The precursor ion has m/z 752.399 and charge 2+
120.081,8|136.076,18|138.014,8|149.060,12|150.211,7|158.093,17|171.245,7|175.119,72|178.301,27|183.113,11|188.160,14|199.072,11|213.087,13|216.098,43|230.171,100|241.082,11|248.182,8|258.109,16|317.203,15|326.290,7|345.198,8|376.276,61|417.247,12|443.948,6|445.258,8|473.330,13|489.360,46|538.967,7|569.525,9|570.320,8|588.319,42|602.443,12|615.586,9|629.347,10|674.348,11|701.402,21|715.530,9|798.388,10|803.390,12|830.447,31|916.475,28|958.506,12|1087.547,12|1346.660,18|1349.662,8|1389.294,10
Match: [TMT6plex]-SVGDIEQELER
Certainty: 0.99
Modified residues: a TMT 6/10/11-plex tag on the N-terminus
Chemical formula: C60[13C]4H107N16[15N]O24
Share of listed intensity explained: 45%
Order taken from the database: V2-D4, L9-E10
Assigned peaks: [(175.12, "y1"), (417.25, "y3"), (674.35, "y5"), (803.39, "y6"), (916.48, "y7"), (317.20, "b1"), (588.32, "b4"), (701.40, "b5"), (830.45, "b6"), (958.51, "b7"), (1087.55, "b8"), (158.09, "y1-NH3"), (230.17, "whole tag")]

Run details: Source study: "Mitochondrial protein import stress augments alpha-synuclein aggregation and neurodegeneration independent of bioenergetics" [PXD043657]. The analysed material came from Mus musculus. Conditions of this sample: material: spinal cord, Triton X-100 insoluble fraction; extract: 0.5% Triton X-100 insoluble fraction. The sample was digested using trypsin. Spectra were acquired on Orbitrap Fusion Lumos.